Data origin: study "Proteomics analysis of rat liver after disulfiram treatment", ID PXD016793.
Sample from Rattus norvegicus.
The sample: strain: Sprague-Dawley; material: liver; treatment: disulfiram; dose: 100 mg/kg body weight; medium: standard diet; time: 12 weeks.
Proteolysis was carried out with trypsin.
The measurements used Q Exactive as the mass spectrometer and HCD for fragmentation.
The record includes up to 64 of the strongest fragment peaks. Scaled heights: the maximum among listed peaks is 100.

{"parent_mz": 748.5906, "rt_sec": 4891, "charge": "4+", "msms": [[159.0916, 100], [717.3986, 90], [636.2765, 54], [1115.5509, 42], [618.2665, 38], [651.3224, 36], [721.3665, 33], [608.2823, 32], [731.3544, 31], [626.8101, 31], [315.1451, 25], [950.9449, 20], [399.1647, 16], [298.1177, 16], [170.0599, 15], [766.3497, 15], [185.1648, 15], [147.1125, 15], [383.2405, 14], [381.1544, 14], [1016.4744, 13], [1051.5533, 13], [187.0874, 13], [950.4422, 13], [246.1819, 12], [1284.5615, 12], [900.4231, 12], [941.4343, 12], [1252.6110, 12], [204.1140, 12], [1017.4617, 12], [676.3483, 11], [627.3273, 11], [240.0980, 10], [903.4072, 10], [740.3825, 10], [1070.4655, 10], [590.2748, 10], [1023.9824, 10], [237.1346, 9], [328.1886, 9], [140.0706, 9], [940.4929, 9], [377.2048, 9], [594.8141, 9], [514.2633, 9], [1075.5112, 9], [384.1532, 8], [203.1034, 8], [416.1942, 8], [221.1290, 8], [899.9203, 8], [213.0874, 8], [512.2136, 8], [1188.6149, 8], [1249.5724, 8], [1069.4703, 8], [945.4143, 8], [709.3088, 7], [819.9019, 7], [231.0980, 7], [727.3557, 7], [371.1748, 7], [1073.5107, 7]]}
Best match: ETWQQGNTFTC(cam)SVLHEGLHN(deam)HHTEK
ID confidence: 98%
Mass error: -1.1 ppm
Matched intensity: 31%
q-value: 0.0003
What each peak is: 147.1125: y1, 159.0916: imm. W, 203.1034: a2, 213.0874: b2-H2O, 231.0980: b2, 377.2048: y3, 399.1647: b3-H2O, 416.1942: internal TWQ, 514.2633: y4, 651.3224: y5, 766.3497: y6, 819.9019: y14^2, 899.9203: y15^2, 900.4231: y15^2 isotope, 903.4072: y7, 941.4343: y16-H2O^2, 945.4143: b8, 950.4422: y16^2, 950.9449: y16^2 isotope, 1023.9824: y17^2, 1073.5107: y9